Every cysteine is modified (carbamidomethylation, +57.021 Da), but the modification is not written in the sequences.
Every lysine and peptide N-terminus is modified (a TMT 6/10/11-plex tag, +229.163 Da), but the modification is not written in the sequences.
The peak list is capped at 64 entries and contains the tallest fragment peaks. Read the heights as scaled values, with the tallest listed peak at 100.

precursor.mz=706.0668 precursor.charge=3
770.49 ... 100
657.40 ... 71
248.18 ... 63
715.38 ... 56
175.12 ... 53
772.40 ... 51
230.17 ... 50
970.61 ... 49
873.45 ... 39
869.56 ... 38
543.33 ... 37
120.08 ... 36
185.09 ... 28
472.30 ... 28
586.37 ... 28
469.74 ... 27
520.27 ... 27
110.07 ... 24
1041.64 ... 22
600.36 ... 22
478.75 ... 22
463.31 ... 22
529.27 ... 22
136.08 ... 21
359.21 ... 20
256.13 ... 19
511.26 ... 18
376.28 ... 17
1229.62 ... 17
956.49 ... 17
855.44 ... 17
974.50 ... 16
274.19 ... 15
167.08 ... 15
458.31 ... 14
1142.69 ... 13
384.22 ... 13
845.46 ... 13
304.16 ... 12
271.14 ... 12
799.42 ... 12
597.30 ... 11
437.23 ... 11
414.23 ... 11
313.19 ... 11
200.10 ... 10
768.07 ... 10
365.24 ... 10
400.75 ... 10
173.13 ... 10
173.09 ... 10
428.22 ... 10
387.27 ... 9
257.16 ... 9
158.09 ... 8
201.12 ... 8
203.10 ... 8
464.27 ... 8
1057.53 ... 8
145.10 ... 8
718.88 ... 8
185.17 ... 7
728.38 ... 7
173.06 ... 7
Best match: EIAGDGTTTATVLAQAIVR 99%
Calculated monoisotopic mass: 2115.1738 Da
Intensity explained: 67%
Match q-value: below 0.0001
Source protein: Chaperonin GroEL 2 (groEL2, Q5N3T6)
Neutral mass: 2115.179 Da
Labelled peaks: internal TA-CO (145.10), y1-NH3 (158.09), internal GD (173.06), internal TA (173.09), internal TV-CO (173.13), y1 (175.12), internal TT-H2O (185.09), internal AQ (200.10), internal TV (201.12), internal TT (203.10), intact tag (230.17), y2-NH3 (257.16), internal AQA (271.14), y2 (274.19), internal LAQ (313.19), b1 (359.21), internal LAQA (384.22), y3 (387.27), y4 (458.31), b2 (472.30), b3 (543.33), y5 (586.37), b4 (600.36), y6 (657.40), b5 (715.38), y7 (770.49), b6 (772.40), a7 (845.46), b7-H2O (855.44), y8 (869.56), b7 (873.45), b8-H2O (956.49), y9 (970.61), b8 (974.50), y10 (1041.64), b9-H2O (1057.53), y11 (1142.69), b11-H2O (1229.62)

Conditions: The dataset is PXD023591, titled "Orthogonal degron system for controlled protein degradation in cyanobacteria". Taxonomy: Synechococcus elongatus PCC 7942 = FACHB-805. Sample details: strain: PCC 7942; method: TMT labelling, nanoLC-MS/MS Q Exactive HF-X, HCD DDA; mixed conditions: uninduced, 2 h induced, 4 h induced degron system (3 replicates each). Protease: trypsin.